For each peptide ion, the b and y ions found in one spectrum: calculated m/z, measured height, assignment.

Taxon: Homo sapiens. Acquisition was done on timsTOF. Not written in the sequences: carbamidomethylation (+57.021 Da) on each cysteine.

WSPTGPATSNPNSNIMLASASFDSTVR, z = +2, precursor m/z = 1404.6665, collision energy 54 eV
462.267 / 100% (y4)
529.241 / 51% (b5)
577.294 / 38% (y5)
697.330 / 27% (b7)
798.378 / 16% (b8)
811.394 / 29% (y7)
882.432 / 39% (y8)
885.410 / 16% (b9)
969.464 / 21% (y9)
999.453 / 25% (b10)
1153.585 / 17% (y11)
1524.708 / 37% (b15)

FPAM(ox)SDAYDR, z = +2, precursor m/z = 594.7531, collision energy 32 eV
245.128 / 74% (b2)
316.166 / 48% (b3)
453.209 / 67% (y3)
463.201 / 77% (b4)
524.246 / 66% (y4)
639.273 / 50% (y5)
665.260 / 47% (b6)
726.305 / 60% (y6)
736.297 / 50% (b7)
873.341 / 100% (y7)
899.360 / 64% (b8)
944.378 / 82% (y8)
1014.387 / 36% (b9)
1041.431 / 74% (y9)

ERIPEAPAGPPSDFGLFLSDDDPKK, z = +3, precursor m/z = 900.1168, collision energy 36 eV
372.261 / 30% (y3)
487.287 / 43% (y4)
602.314 / 20% (y5)
696.367 / 31% (b6)
717.341 / 11% (y6)
732.859 / 46% (b14²⁺)
804.373 / 50% (y7)
817.912 / 30% (b16²⁺)
889.436 / 41% (y16²⁺)
891.446 / 41% (b17²⁺)
917.457 / 28% (y8)
917.947 / 33% (y17²⁺)
921.479 / 100% (b9)
947.989 / 43% (b18²⁺)
991.505 / 29% (b19²⁺)
1064.526 / 27% (y9)
1164.045 / 50% (b22²⁺)
1234.631 / 32% (y11)
1381.700 / 22% (y12)
1680.812 / 24% (y15)

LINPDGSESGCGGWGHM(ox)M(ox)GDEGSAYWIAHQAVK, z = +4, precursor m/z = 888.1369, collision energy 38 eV
341.218 / 100% (b3)
445.277 / 70% (y4)
558.303 / 63% (y9²⁺)
582.336 / 55% (y5)
730.370 / 83% (y13²⁺)
766.457 / 27% (y7)
826.394 / 36% (b8)
889.912 / 31% (y16²⁺)
952.536 / 71% (y8)
1115.600 / 54% (y9)

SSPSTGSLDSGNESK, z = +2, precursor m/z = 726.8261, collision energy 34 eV
234.145 / 68% (y2)
272.124 / 44% (b3)
359.156 / 22% (b4)
363.187 / 52% (y3)
460.204 / 44% (b5)
477.230 / 55% (y4)
517.225 / 48% (b6)
534.252 / 65% (y5)
604.257 / 24% (b7)
621.284 / 100% (y6)
717.341 / 33% (b8)
736.311 / 57% (y7)
832.368 / 20% (b9)
849.395 / 44% (y8)
919.400 / 46% (b10)
936.427 / 31% (y9)
976.422 / 34% (b11)
993.448 / 40% (y10)
1094.496 / 90% (y11)
1181.528 / 49% (y12)
1219.507 / 12% (b13)
1278.581 / 72% (y13)
1306.539 / 15% (b14)